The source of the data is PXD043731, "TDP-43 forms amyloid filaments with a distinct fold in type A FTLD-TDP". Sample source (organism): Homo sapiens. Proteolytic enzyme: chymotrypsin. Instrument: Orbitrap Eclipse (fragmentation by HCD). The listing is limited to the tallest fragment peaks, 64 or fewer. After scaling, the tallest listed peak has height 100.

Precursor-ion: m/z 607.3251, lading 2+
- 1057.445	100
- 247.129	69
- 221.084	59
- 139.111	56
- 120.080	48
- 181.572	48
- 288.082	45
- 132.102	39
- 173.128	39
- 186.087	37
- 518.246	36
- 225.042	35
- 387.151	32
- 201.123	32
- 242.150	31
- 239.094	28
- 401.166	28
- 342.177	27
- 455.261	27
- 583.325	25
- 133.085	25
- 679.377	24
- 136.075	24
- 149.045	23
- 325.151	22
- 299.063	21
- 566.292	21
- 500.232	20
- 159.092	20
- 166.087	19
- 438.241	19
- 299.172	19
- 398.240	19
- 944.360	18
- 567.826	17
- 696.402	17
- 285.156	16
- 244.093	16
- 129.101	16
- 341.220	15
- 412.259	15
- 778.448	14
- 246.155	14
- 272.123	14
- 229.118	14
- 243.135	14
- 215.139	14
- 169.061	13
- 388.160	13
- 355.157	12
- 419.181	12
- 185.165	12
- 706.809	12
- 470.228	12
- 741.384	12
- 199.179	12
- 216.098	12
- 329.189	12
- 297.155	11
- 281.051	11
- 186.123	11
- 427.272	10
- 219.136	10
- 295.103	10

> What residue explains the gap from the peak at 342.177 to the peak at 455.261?
They sit 113.084 apart, and that matches leucine or isoleucine (L/I) (residue mass 113.084).

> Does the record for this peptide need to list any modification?
No, nothing to report.

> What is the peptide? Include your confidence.
1. ANVGIQIVGDDL	firm

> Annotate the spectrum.
y2 at 247.129; internal GDD at 288.082; y1 at 132.102; b2 at 186.087; y5 at 518.246; internal VGDD at 387.151; y4-H2O at 401.166; b4 at 342.177; b5 at 455.261; b6 at 583.325; b7-NH3 at 679.377; b4-NH3 at 325.151; b6-NH3 at 566.292; y5-H2O at 500.232; internal GIQ at 299.172; internal VGIQ at 398.240; b7 at 696.402; b3 at 285.156; internal QIV at 341.220; b8-NH3 at 778.448; internal VGD at 272.123; y2-H2O at 229.118; b2-NH3 at 169.061; y4 at 419.181; y7-H2O at 741.384

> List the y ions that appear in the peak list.
y1, y2, y4 and y5.

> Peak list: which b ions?
b2, b3, b4, b5, b6 and b7.

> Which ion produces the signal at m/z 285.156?
The m/z 285.156 peak is b3, meaning the first 3 residues (ANV), charge 1+.

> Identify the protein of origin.
Gamma-enolase (ENO2, P09104), residues 309 to 320.